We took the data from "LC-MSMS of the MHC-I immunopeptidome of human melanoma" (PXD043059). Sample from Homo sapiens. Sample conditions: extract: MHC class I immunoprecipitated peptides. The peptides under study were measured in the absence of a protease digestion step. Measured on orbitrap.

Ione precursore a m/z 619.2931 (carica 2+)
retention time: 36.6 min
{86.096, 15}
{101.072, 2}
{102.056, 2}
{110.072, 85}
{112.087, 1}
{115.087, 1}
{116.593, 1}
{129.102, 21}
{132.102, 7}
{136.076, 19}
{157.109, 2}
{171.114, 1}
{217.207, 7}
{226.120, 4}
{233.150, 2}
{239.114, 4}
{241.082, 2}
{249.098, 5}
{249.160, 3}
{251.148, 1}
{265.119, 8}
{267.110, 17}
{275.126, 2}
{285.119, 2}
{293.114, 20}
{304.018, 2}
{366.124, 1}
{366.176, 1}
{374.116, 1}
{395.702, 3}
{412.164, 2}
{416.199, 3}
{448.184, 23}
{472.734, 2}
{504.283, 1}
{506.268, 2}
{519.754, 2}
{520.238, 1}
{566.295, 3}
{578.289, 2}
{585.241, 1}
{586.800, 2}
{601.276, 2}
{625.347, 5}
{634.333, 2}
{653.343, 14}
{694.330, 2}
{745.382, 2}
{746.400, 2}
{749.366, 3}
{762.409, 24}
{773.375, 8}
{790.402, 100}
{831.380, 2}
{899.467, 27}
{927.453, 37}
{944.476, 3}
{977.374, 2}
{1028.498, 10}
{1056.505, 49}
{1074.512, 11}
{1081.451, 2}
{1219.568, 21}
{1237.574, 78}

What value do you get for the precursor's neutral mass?
First m/z − 1.00728, then × 2: 1236.572 Da.

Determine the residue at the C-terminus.
Tyrosine [Y].

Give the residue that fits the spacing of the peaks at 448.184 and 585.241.
gap=137.057; residue=histidine (H); residue mass=137.059

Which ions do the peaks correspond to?
* 448.184 = y3 +HEY
* 585.241 = y4 +H
* 506.268 = b4
* 653.343 = b5 +F
* 790.402 = b6 +H
* 395.702 = b6^2
* 927.453 = b7 +H
* 1056.505 = b8 +E
* 293.114 = y2-H2O
* 773.375 = b6-NH3
* 519.754 = b8-H2O^2
* 520.238 = b8-NH3^2
* 625.347 = a5
* 762.409 = a6
* 899.467 = a7
* 1237.574 = precursor
* 239.114 = int. HE-CO
* 249.098 = int. HE-H2O
* 267.110 = int. HE
* 275.126 = int. HH
* 102.056 = immonium E
* 110.072 = immonium H
* 112.087 = immonium R-NH3
* 136.076 = immonium Y

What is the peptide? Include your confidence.
RTTFFHHEY (confidence 99%)

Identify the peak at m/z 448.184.
Ion: y3. m/z: 448.184. Corresponds to the last 3 residues (HEY), charge 1+.